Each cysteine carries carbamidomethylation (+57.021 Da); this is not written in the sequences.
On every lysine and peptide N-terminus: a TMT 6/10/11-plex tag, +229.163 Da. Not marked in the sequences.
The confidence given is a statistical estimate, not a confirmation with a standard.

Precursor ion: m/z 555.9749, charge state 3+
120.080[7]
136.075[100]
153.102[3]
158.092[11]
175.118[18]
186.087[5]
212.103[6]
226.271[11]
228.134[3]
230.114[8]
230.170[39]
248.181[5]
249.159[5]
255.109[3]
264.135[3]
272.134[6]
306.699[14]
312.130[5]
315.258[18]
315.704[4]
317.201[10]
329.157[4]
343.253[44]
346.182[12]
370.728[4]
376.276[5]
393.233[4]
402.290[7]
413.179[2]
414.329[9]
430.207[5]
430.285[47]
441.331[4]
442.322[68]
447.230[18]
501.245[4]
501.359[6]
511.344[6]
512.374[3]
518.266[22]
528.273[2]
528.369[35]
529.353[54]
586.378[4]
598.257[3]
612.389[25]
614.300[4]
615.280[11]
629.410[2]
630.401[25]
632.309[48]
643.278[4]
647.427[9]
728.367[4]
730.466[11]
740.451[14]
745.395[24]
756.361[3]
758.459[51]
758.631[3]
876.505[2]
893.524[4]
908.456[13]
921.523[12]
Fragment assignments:
  175.118 y(1) +R
  346.182 y(3) +GN
  447.230 y(4) +T
  518.266 y(5) +A
  632.309 y(6) +N
  745.395 y(7) +L
  908.456 y(8) +Y
  317.201 b(1) +S
  430.285 b(2) +L
  529.353 b(3) +V
  630.401 b(4) +T
  758.459 b(5) +Q
  921.523 b(6) +Y
  158.092 y(1)-NH3
  272.134 y(2)-NH3
  329.157 y(3)-NH3
  430.207 y(4)-NH3
  501.245 y(5)-NH3
  614.300 y(6)-H2O
  615.280 y(6)-NH3
  728.367 y(7)-NH3
  511.344 b(3)-H2O
  612.389 b(4)-H2O
  740.451 b(5)-H2O
  402.290 a(2)
  501.359 a(3)
  730.466 a(5)
  893.524 a(6)
  186.087 NA internal
  212.103 TQ-H2O internal
  228.134 LN internal
  230.114 TQ internal
  136.075 immonium Y
  230.170 tag ion
Possible peptides:
  SLVTQYLNATGNR: 99%
PTMs: only the fixed ones
Monoisotopic mass: 1664.9049 Da
Mass error: -1.2 ppm
Bond coverage: 11 of 12
Organism: Homo sapiens
Order not fixed by the main ion series: G11-N12

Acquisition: Taxon: Homo sapiens. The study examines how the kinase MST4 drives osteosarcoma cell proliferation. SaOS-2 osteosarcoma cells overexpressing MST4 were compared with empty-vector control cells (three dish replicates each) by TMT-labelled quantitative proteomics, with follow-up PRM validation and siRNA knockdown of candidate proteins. Cleavage enzyme: trypsin. The spectra come from Orbitrap Fusion, and fragmentation was by HCD.